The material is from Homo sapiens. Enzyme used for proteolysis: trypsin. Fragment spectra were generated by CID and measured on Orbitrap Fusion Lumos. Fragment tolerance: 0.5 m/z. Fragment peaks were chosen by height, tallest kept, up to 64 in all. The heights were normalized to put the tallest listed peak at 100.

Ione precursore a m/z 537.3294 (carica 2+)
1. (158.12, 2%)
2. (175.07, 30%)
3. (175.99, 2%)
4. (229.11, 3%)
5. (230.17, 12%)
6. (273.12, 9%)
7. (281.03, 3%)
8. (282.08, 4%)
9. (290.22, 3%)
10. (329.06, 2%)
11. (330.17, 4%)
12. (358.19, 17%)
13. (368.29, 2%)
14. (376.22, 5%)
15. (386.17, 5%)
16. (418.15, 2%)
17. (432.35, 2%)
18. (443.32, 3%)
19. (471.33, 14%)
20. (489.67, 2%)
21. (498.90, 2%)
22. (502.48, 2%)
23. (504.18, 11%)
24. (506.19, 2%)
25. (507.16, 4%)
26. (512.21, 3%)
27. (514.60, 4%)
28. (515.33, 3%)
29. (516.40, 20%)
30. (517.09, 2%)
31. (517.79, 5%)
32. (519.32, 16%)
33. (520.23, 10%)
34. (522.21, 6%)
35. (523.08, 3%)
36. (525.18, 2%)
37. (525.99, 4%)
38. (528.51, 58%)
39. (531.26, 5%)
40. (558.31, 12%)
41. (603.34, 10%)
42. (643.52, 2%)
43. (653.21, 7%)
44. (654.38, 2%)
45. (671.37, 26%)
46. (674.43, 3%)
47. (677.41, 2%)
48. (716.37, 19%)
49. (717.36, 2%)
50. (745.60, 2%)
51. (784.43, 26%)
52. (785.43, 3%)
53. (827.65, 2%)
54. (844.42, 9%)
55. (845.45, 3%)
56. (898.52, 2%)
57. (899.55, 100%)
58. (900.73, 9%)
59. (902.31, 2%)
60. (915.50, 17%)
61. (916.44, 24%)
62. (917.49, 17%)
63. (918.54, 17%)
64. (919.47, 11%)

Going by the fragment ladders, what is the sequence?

The precursor ion (m/z 537.3294, charge 2+) has a neutral mass of 1072.644 Da.

Take water plus a proton (19.018) as the start and read the y series from the C-terminus:
y1 175.07: +156.05 = R
y2 290.22: +115.15 = D
y4 516.40: +226.18 = a gap that fits E + P, or L/I + L/I (order open)
y5 603.34: +86.94 = S
y6 716.37: +113.03 = L/I
What remains between the final y ion and the whole peptide (MH+)? 357.28 = Q with the terminal +229.16

b ladder, read from the N-terminal end, beginning with a proton (1.007):
b1 358.19: +357.18 = Q with the terminal +229.16
b2 471.33: +113.14 = L/I
b3 558.31: +86.98 = S
b4 671.37: +113.06 = L/I
b5 784.43: +113.06 = L/I
b6 899.55: +115.12 = D
From: last b ion; to: whole peptide (MH+ - H2O); difference: 156.09 = R

Matched to [TMT6plex]-QLSLLDR, 1072.644 Da calc. Telling L from I takes more than these masses.

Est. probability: 0.99
Peak identities:
158.12  y1-NH3
175.07  y1
273.12  y2-NH3
290.22  y2
330.17  a1
358.19  b1
386.17  y3-NH3
443.32  a2
471.33  b2
516.40  y4
528.51  p-H2O++
558.31  b3
603.34  y5
671.37  b4
716.37  y6
717.36  y6 isotope
784.43  b5
785.43  b5 isotope
899.55  b6
900.73  b6 isotope